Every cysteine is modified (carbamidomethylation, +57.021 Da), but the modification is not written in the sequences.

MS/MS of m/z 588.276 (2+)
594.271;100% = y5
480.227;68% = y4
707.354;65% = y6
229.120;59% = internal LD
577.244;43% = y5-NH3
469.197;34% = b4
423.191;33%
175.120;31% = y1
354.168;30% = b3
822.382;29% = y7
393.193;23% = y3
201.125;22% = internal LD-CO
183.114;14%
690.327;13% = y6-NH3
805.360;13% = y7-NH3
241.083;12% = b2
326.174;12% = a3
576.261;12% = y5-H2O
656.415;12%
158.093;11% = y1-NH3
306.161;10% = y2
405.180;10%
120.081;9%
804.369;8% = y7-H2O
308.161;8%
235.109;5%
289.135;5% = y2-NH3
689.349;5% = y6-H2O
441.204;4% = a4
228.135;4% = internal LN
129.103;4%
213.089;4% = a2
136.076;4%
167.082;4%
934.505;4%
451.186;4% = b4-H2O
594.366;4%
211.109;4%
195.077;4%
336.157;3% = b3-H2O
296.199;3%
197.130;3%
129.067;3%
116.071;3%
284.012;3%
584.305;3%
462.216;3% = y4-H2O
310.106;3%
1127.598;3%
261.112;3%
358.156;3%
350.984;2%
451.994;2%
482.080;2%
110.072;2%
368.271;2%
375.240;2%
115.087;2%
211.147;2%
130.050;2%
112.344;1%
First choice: (pyro)-QELDLNSSMR
Reliability: firm, 99%
Modifications: cyclisation to pyroglutamate on the N-terminus; Elemental formula: C47H78N14O19S; Theoretical neutral mass: 1174.5288 Da; Intensity explained: 79%; Measured neutral mass: 1174.537 Da; Order not shown by the fragments: Q1-E2

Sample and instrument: Sample from Homo sapiens. The protein sample was treated with trypsin for digestion. Fragmentation by HCD.